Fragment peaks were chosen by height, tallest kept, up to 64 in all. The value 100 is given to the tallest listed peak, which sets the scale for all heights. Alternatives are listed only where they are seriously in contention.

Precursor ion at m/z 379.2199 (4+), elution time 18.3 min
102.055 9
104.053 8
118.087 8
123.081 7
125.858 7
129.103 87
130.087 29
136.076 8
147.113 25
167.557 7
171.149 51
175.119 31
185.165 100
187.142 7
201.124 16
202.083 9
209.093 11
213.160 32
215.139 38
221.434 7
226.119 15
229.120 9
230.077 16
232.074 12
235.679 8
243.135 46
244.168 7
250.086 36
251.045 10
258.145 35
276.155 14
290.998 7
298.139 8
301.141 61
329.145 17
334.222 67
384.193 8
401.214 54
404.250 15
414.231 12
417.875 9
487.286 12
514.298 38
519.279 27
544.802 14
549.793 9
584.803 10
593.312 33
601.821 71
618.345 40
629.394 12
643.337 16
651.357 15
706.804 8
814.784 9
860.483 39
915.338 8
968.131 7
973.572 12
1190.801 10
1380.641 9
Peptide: LVVNDINKVDKEK 99%
Modifications: none | Calculated mass: 1512.8512 Da | Precursor error: -0.4 ppm | Share of listed intensity explained: 46% | Backbone bonds with an ion: 10 of 12 | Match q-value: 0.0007 | Protein: PTS system, glucose-specific IIBC component (ptsG-BC, Q183A0) | Protein's organism: Clostridioides difficile | Order not shown by the fragments: L1-V2, N7-K8
Peak identities:
* 102.055 = immonium E
* 129.103 = y1-H2O
* 130.087 = y1-NH3
* 147.113 = y1
* 185.165 = a2
* 213.160 = b2
* 258.145 = y2-H2O
* 276.155 = y2
* 329.145 = int. VND
* 404.250 = y3
* 487.286 = y8++
* 519.279 = y4
* 544.802 = y9++
* 593.312 = y10-NH3++
* 601.821 = y10++
* 618.345 = y5
* 651.357 = y11++
* 860.483 = y7
* 973.572 = y8

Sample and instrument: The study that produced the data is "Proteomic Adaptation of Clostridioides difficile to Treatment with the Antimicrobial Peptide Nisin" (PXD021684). The sample was obtained from Clostridioides difficile 630. Peptides were generated by digestion with trypsin. The fragments were produced by HCD.